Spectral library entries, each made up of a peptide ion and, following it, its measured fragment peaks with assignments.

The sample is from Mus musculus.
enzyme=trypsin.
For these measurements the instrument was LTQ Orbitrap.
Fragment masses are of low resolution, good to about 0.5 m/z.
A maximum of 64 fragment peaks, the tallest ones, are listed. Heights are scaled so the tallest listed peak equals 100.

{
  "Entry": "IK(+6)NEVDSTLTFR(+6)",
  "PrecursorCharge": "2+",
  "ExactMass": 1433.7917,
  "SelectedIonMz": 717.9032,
  "peak_mz": [343.10, 429.35, 464.30, 507.28, 525.48, 545.99, 585.20, 586.31, 601.75, 610.73, 629.60, 631.58, 652.06, 654.44, 660.79, 661.43, 663.75, 665.11, 666.52, 667.19, 677.61, 687.36, 691.15, 692.22, 695.67, 696.70, 699.30, 700.13, 701.00, 704.73, 705.41, 707.87, 708.76, 709.76, 729.81, 730.55, 804.50, 814.36, 844.74, 845.53, 846.41, 927.55, 944.53, 960.18, 969.65, 988.52, 1005.54, 1006.55, 1033.68, 1051.46, 1052.76, 1073.63, 1090.17, 1107.60, 1150.71, 1151.70, 1155.77, 1169.68, 1186.96, 1187.64, 1188.67, 1219.54, 1281.67, 1298.73],
  "relInt": [6, 11, 6, 7, 19, 9, 9, 8, 11, 10, 7, 6, 7, 10, 13, 32, 8, 7, 12, 10, 8, 6, 9, 6, 26, 9, 21, 34, 9, 6, 26, 19, 100, 21, 10, 32, 10, 18, 9, 46, 5, 9, 42, 6, 22, 6, 5, 10, 6, 6, 10, 17, 8, 7, 10, 8, 6, 6, 12, 99, 11, 9, 6, 7],
  "assignment": ["", "y3", "", "", "", "", "", "", "", "", "", "", "", "", "", "y11++", "", "", "", "", "", "b6-H2O", "", "", "", "", "", "", "", "", "b6", "", "parent-H2O++", "", "", "y6", "", "", "", "y7", "y7 M+1", "y8-NH3", "y8", "", "", "b9-H2O", "", "b9", "", "", "", "y9", "", "b10", "", "", "", "y10-H2O", "", "y10", "y10 M+1", "", "", ""]
}
Certainty: 99%